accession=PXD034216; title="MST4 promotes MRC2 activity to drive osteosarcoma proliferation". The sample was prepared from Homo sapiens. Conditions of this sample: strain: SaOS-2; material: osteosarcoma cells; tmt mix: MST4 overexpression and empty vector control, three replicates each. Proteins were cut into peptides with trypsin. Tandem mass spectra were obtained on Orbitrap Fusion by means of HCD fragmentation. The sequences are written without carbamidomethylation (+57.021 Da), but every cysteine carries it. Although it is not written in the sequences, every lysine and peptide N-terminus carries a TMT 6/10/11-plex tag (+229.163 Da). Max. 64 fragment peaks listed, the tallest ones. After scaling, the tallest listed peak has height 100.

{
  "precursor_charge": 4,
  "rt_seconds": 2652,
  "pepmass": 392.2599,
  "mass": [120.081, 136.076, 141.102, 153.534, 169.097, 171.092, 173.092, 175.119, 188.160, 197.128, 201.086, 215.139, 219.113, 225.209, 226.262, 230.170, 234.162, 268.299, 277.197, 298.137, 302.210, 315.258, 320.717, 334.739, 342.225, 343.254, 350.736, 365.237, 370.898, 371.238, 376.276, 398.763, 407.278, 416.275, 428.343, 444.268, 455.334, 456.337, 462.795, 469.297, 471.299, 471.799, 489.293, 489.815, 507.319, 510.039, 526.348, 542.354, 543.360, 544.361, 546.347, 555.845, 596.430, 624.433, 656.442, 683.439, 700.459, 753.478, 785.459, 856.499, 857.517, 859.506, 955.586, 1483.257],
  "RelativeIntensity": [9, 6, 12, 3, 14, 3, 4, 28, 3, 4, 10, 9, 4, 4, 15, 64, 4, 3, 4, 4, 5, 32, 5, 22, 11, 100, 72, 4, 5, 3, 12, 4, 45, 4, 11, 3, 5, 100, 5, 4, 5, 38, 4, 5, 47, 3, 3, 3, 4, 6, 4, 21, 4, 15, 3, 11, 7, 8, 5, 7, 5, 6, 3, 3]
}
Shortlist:
- LLPAELPAKR [almost certain]
Chemical formula: C67[13C]8H130N16[15N]2O17
Precursor error: +2.2 ppm
Intensity explained: 77%
Cleavages seen: 8 of 9
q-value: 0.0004
Protein match: DNA-dependent protein kinase catalytic subunit (PRKDC, P78527)
Residues: 2900-2909
Taxon: Homo sapiens
Order not shown by the fragments: A8-K9
Explained peaks:
mz,ion
175.119,y1
302.210,y3++
700.459,y4
350.736,y4++
234.162,y4+++
407.278,y5++
471.799,y6++
507.319,y7++
555.845,y8++
370.898,y8+++
343.254,b1
456.337,b2
624.433,b4
753.478,b5
683.439,y4-NH3
342.225,y4-NH3++
398.763,y5-NH3++
462.795,y6-H2O++
315.258,a1
428.343,a2
596.430,a4
141.102,internal PA-CO
169.097,internal PA
173.092,internal AE-CO
201.086,internal AE
298.137,internal PAE
230.170,intact tag